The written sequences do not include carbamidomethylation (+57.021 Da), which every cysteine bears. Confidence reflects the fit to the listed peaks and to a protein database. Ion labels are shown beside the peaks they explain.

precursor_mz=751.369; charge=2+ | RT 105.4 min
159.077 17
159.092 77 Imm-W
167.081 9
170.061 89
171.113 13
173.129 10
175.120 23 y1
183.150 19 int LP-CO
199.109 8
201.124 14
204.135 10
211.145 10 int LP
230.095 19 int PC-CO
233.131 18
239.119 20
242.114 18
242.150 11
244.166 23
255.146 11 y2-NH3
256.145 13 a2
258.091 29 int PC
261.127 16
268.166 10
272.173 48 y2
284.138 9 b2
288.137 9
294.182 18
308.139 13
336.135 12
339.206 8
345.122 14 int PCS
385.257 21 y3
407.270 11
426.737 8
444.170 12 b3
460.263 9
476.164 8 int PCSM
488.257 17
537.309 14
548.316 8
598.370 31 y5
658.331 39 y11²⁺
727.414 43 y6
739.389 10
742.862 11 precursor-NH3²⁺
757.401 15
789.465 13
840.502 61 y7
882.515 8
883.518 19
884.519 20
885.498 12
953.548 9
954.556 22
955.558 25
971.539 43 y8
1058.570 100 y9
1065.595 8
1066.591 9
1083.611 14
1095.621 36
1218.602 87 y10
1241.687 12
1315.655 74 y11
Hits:
  WPCSMLENVLPR (99%)
Molecular formula: C66H104N18O18S2 | Monoisotopic mass: 1500.7217 Da | Explained intensity: 55% | Bond coverage: 10 of 11 | From protein: Alpha-1,4 glucan phosphorylase (100144545, B2CMB5) | Measured neutral mass: 1500.723 Da | Order not shown by the fragments: N8-V9

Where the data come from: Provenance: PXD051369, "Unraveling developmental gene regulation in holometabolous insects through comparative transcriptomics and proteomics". Material from Bombyx mori was analysed. Sample details: material: whole animal; time: pupa, day 3 post-pupation; stage: pupa. The peptides come from proteins digested with trypsin. The instrument was Orbitrap Exploris 480, and the fragmentation method was HCD.